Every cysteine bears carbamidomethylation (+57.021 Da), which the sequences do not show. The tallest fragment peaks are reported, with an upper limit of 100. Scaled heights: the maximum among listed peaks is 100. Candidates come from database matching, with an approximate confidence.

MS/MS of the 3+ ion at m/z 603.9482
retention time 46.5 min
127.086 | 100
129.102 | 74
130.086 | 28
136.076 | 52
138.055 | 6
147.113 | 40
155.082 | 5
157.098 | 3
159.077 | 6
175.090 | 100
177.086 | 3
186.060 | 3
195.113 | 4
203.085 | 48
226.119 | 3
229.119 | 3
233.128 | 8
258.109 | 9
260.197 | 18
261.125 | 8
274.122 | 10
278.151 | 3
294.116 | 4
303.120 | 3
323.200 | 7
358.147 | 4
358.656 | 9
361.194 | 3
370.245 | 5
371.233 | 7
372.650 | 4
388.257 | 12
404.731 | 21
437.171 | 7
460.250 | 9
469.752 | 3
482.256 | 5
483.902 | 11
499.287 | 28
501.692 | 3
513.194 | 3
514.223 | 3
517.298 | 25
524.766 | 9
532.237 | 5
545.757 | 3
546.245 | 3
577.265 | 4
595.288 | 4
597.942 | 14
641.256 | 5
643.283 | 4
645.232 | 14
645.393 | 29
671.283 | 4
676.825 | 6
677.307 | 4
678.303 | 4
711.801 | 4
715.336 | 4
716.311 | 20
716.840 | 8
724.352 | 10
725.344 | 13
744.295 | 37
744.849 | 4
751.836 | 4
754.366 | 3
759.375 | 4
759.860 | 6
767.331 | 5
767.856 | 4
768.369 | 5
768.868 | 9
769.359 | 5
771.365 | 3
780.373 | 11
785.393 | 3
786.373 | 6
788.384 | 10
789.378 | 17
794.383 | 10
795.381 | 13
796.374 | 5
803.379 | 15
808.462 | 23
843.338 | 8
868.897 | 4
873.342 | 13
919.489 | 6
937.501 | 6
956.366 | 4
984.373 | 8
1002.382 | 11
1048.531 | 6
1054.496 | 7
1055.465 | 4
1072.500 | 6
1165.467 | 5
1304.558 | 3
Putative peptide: AMASPYVEEYKEQLK with an aluminium ion in place of three protons (+23.958 Da) (unlocalised)
Confidence in the match: highly likely
Alternatives: n/a
From protein: Apolipoprotein A-I (LOC127362115, A0A8P4GDQ8)
Taxon: Dicentrarchus labrax
Labelled peaks: a2 = 175.090; y1-H2O = 129.102; imm(Y) = 136.076; b2 = 203.085; y1 = 147.113; y5 = 645.393; y4-H2O = 499.287; y1-NH3 = 130.086; y4 = 517.298; y6 = 808.462; y6²⁺ = 404.731; y2 = 260.197; p-H2O³⁺ = 597.942; b8 = 873.342; y13-H2O²⁺ = 795.381; y11²⁺ = 725.344; y3 = 388.257; b9 = 1002.382; b3 = 274.122; y7-H2O²⁺ = 460.250; y12²⁺ = 768.868; int. EQ = 258.109; int. PY-CO = 233.128; b9-H2O = 984.373; y11-NH3²⁺ = 716.840; int. PY = 261.125; y3-NH3 = 371.233; y5²⁺ = 323.200; y12-H2O²⁺ = 759.860; int. AS = 159.077; y7-H2O = 919.489; y7 = 937.501; y8-H2O = 1072.500; y10²⁺ = 676.825; y3-H2O = 370.245; b12²⁺ = 711.801; y9²⁺ = 595.288; y8²⁺ = 545.757; int. PYVE(al) = 513.194

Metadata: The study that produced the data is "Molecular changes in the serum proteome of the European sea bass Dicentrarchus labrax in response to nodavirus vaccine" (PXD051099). Sample: Dicentrarchus labrax. Recorded for this sample: material: blood serum. The digesting enzyme was trypsin. MS/MS acquired on Orbitrap Exploris 480.